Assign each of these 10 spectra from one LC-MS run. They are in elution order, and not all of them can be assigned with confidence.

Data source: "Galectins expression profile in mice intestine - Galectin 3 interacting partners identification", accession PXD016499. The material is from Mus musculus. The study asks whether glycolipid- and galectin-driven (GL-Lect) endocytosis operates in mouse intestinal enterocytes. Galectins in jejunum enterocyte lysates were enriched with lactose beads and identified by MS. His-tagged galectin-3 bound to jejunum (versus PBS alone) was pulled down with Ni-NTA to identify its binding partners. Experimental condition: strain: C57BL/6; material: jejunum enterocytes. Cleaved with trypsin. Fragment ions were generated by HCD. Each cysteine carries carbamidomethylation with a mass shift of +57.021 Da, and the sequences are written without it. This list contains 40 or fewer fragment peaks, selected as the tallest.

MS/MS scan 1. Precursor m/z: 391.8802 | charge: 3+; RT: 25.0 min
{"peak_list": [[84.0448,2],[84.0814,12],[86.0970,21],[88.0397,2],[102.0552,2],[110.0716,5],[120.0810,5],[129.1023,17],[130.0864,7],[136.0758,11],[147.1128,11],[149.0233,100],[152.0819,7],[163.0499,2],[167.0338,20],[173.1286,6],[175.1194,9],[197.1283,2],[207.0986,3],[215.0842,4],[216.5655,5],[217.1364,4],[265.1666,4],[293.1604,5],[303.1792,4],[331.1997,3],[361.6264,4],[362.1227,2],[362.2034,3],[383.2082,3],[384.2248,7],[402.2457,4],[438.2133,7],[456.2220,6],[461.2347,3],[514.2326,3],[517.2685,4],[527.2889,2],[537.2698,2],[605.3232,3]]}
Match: [Acetyl]-HIYIDKNTK
Confidence: probable
Precursor error: -0.2 ppm | Cleavages seen: 5 of 8 | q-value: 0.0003 | Species: Mus musculus | Observed mass: 1172.619 Da | Stretches of unproven order: H1-I2, D5-K6, N7-T8
Ion assignments:
mz,ion
84.08,immonium K-NH3
86.10,immonium L/I
88.04,immonium D
110.07,immonium H
129.10,y1-H2O
130.09,y1-NH3
136.08,immonium Y
147.11,y1
152.08,a1
265.17,a2
293.16,b2
362.20,y3
438.21,b3-H2O
456.22,b3
605.32,y5

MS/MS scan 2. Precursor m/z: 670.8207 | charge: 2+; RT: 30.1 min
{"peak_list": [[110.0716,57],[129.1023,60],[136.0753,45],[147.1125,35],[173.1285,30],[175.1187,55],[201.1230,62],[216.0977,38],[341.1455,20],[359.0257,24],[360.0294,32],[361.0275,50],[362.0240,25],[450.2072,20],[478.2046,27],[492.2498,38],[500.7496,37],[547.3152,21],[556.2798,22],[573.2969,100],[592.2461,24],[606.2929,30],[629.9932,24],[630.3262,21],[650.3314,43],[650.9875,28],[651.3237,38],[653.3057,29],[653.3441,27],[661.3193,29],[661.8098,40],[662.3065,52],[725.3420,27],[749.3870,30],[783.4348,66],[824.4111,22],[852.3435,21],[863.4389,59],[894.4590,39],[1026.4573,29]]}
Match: [Delta:H(2)C(2)]-EANHNVSAPYGR
Confidence: possible
Observed mass: 1339.627 Da
Ion assignments:
mz,ion
110.07,immonium H
136.08,immonium Y
175.12,y1
341.15,b3
450.21,a4
478.20,b4
492.25,y4
500.75,y9++
592.25,b5
650.33,y6
661.81,prec-H2O++
662.31,prec-NH3++
749.39,y7
863.44,y8

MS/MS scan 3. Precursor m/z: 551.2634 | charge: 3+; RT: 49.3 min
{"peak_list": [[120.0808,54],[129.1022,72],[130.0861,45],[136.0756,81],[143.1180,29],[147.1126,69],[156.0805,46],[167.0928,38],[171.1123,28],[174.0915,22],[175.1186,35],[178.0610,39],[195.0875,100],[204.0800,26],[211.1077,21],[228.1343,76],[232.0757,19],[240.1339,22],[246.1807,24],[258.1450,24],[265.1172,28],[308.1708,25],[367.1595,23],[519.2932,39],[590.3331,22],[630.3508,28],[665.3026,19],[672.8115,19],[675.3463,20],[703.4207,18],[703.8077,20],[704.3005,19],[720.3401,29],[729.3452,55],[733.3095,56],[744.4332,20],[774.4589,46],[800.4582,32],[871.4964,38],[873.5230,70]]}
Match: GHILVDEFQNTNVK + a calcium ion in place of two protons (+37.947 Da) (site open)
Confidence: possible
Observed mass: 1650.768 Da
Ion assignments:
mz,ion
120.08,immonium F
129.10,y1-H2O
130.09,y1-NH3
147.11,y1
167.09,a2
195.09,b2
246.18,y2
308.17,b3
672.81,y11++
703.81,b12++
720.34,y12-H2O++
729.35,y12++

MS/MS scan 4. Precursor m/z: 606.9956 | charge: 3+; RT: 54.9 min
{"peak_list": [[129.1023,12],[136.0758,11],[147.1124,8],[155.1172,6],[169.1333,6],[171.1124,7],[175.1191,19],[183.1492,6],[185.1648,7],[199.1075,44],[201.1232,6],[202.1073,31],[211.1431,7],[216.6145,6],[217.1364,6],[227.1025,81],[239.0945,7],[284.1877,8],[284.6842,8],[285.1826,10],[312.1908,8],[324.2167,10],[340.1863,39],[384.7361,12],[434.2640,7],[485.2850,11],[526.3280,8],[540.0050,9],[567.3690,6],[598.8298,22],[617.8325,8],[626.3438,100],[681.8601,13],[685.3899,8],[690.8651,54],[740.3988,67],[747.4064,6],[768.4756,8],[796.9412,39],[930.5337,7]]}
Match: [Delta:H(2)C(2)]-EALVEPASESPRPALAR
Confidence: possible
Observed mass: 1817.965 Da
Ion assignments:
mz,ion
175.12,y1
199.11,a2
227.10,b2
312.19,a3
340.19,b3
434.26,y8++
617.83,y12-NH3++
626.34,y12++
681.86,y13-H2O++
690.87,y13++
740.40,y14++
796.94,y15++

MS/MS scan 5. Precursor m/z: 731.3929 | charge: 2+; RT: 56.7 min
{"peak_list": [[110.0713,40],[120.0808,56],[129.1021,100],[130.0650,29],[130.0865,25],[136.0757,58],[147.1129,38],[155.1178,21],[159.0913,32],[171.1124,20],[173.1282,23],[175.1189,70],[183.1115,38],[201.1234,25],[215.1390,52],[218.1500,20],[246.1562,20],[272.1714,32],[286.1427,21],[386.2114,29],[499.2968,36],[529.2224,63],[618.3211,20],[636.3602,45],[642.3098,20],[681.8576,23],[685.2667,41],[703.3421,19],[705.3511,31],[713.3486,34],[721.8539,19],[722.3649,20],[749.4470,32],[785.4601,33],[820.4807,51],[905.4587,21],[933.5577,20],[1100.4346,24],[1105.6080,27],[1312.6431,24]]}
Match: [Delta:H(2)C(2)]-VGSSGDIALHLNPR
Confidence: likely
Observed mass: 1460.771 Da
Ion assignments:
mz,ion
110.07,immonium H
155.12,a2
175.12,y1
183.11,b2
272.17,y2
386.21,y3
499.30,y4
529.22,b6
636.36,y5
642.31,b7
713.35,b8
749.45,y6
820.48,y7
933.56,y8
1105.61,y10

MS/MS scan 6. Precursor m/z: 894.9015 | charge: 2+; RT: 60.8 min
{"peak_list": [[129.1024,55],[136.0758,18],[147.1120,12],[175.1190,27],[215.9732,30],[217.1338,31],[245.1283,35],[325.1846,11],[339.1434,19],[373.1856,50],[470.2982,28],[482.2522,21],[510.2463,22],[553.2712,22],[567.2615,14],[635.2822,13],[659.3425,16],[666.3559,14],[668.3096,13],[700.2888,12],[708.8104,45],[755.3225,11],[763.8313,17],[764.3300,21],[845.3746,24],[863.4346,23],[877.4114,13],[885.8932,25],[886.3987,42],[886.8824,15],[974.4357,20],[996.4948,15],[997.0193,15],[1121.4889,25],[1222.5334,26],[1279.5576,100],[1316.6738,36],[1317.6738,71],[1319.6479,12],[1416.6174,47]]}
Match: [Delta:H(2)C(2)]-FAQHGTFEYEYSQR
Confidence: probable
Precursor error: -1.1 ppm | Cleavages seen: 9 of 13 | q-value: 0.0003 | Species: Mus musculus | Observed mass: 1787.788 Da | Stretches of unproven order: F1-A2, F7-E8, Y9-E10, S12-Q13
Ion assignments:
mz,ion
136.08,immonium Y
175.12,y1
217.13,a2
245.13,b2
373.19,b3
482.25,a4
510.25,b4
553.27,y4
567.26,b5
668.31,b6
700.29,b11++
708.81,y11++
763.83,y12-H2O++
764.33,y12-NH3++
845.37,y6
885.89,prec-H2O++
886.40,prec-NH3++
1121.49,y8
1222.53,y9
1279.56,y10
1416.62,y11

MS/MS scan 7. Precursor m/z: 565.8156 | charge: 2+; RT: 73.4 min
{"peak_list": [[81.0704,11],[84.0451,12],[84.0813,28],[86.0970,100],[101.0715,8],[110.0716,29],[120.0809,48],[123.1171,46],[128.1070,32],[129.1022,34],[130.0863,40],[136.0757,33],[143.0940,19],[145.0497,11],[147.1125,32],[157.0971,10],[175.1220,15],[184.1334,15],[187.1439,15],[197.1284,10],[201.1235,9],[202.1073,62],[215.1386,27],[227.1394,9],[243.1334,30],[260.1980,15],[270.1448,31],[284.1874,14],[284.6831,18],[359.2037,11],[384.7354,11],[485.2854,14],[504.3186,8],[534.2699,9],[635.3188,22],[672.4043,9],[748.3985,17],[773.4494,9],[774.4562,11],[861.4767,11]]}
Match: [Acetyl]-LNLLTCQVK
Confidence: probable
Precursor error: +0.1 ppm | Cleavages seen: 5 of 8 | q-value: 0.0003 | Observed mass: 1129.617 Da | Stretches of unproven order: L1-N2, C6-V8
Ion assignments:
mz,ion
84.05,immonium Q-NH3
84.08,immonium K-NH3
86.10,immonium L/I
101.07,immonium Q
128.11,a1
129.10,y1-H2O
130.09,y1-NH3
147.11,y1
270.14,b2
534.27,y4
635.32,y5
748.40,y6
861.48,y7

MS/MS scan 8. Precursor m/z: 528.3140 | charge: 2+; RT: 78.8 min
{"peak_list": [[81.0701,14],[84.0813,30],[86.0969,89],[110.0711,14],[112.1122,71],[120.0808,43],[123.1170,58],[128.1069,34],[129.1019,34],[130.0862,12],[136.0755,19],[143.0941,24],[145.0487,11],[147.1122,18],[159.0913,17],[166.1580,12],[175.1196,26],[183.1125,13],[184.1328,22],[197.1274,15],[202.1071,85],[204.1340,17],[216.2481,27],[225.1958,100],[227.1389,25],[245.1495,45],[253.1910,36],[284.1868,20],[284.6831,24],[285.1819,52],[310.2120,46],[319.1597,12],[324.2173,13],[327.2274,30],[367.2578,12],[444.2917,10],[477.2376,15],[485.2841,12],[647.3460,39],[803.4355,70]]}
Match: [Delta:H(2)C(2)]-ILGVGISTGGR
Confidence: likely
Observed mass: 1054.613 Da
Ion assignments:
mz,ion
86.10,immonium L/I
112.11,a1
175.12,y1
225.20,a2
253.19,b2
310.21,b3
477.24,y5
647.35,y7
803.44,y9

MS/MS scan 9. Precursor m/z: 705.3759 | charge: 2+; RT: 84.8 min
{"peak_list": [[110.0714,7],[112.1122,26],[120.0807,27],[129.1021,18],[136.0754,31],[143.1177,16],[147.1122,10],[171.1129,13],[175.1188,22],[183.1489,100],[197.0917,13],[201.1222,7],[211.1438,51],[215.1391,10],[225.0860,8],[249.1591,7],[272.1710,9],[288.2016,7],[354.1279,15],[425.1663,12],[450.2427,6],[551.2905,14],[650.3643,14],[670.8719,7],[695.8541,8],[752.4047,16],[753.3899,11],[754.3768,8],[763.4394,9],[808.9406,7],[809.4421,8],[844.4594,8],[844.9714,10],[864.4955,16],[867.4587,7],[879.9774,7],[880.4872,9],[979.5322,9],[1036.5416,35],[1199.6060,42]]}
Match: [Delta:H(2)C(2)]-ALYGDTLVTGFAR
Confidence: likely
Observed mass: 1408.737 Da
Ion assignments:
mz,ion
120.08,immonium F
136.08,immonium Y
175.12,y1
183.15,a2
201.12,int(VT)
211.14,b2
215.14,int(TL)
450.24,y4
551.29,y5
650.36,y6
763.44,y7
864.50,y8
979.53,y9
1036.54,y10
1199.61,y11

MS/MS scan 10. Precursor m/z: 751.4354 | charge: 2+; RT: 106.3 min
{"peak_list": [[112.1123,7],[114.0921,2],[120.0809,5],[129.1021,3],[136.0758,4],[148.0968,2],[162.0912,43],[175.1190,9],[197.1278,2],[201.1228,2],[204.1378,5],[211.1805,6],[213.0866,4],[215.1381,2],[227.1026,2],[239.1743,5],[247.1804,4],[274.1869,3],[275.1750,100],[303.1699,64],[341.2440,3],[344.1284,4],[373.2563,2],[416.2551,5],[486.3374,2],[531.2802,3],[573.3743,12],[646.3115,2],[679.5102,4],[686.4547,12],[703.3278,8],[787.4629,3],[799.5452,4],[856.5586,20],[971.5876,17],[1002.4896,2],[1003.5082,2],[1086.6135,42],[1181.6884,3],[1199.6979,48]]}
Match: [Delta:H(2)C(2)]-IYIDDGLISLVVR
Confidence: likely
Observed mass: 1500.856 Da
Ion assignments:
mz,ion
112.11,a1
136.08,immonium Y
175.12,y1
201.12,int(IS)
274.19,y2
275.18,a2
303.17,b2
373.26,y3
416.26,b3
486.34,y4
531.28,b4
573.37,y5
646.31,b5
686.45,y6
703.33,b6
799.55,y7
856.56,y8
971.59,y9
1086.61,y10
1181.69,y11-H2O
1199.70,y11